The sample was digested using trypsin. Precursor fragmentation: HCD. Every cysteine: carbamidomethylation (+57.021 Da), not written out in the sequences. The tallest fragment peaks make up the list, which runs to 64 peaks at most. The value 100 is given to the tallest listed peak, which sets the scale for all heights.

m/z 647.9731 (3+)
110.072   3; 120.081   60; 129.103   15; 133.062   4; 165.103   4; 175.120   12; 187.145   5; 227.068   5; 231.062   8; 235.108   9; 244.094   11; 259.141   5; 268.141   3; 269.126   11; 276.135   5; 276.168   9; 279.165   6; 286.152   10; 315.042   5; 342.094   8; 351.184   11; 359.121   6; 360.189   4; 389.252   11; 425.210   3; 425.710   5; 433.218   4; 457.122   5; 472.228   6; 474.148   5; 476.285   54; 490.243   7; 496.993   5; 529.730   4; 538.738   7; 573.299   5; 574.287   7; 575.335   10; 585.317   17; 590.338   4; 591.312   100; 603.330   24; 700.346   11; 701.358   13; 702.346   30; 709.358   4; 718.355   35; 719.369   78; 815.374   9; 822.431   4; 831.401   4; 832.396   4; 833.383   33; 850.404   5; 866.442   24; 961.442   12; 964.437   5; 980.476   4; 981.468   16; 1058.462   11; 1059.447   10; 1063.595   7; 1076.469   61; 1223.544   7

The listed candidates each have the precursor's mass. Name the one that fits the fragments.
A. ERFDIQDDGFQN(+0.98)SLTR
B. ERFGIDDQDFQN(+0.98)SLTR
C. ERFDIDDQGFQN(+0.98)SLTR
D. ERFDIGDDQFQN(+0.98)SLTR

Answer: B
The counts of b and y ions that match are 13 for A, 19 for B, 13 for C and 15 for D.

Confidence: 99%
Peaks accounted for:
175.12: y(1)
276.17: y(2)
389.25: y(3)
476.29: y(4)
591.31: y(5)
719.37: y(6)
360.19: y(6) 2+
866.44: y(7)
981.47: y(8)
286.15: b(2)
433.22: b(3)
490.24: b(4)
603.33: b(5)
718.36: b(6)
833.38: b(7)
961.44: b(8)
1076.47: b(9)
538.74: b(9) 2+
1223.54: b(10)
259.14: y(2)-NH3
573.30: y(5)-H2O
574.29: y(5)-NH3
701.36: y(6)-H2O
702.35: y(6)-NH3
351.18: y(6)-H2O 2+
425.21: y(7)-NH3 2+
964.44: y(8)-NH3
268.14: b(2)-H2O
269.13: b(2)-NH3
472.23: b(4)-H2O
585.32: b(5)-H2O
700.35: b(6)-H2O
815.37: b(7)-H2O
1058.46: b(9)-H2O
1059.45: b(9)-NH3
529.73: b(9)-H2O 2+
575.34: a(5)
231.06: DD internal
244.09: DQ internal
276.14: FQ internal
359.12: DDQ internal
474.15: DDQD internal
120.08: imm. F